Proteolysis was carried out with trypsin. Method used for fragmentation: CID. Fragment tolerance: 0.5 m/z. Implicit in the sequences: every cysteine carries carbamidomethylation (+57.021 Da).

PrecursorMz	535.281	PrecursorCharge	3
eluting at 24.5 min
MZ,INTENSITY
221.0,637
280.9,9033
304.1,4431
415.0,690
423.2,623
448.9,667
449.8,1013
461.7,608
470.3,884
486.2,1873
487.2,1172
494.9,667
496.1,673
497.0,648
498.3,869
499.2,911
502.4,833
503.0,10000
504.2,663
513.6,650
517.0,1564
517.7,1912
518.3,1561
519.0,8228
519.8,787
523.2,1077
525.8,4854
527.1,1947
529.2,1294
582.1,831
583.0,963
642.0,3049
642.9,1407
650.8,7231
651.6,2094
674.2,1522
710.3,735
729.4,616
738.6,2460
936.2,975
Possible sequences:
1) KETHIVWYKDER (confidence 0.99)
Molecular formula: C73H110N20O21
Calculated monoisotopic mass: 1602.8154 Da
Explained intensity: 30%
Bond coverage: 7 of 11
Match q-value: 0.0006
Order taken from the database: T3-H4, Y8-D10, E11-R12
Annotated peaks: b10²⁺ 650.8, y2 304.1, b10-H2O²⁺ 642.0, y11²⁺ 738.6, y10²⁺ 674.2, b8²⁺ or y4-H2O 529.2, y10³⁺ 449.8, y7²⁺ 498.3, y5 710.3, b4 496.1, y6²⁺ 448.9, y11-H2O²⁺ 729.4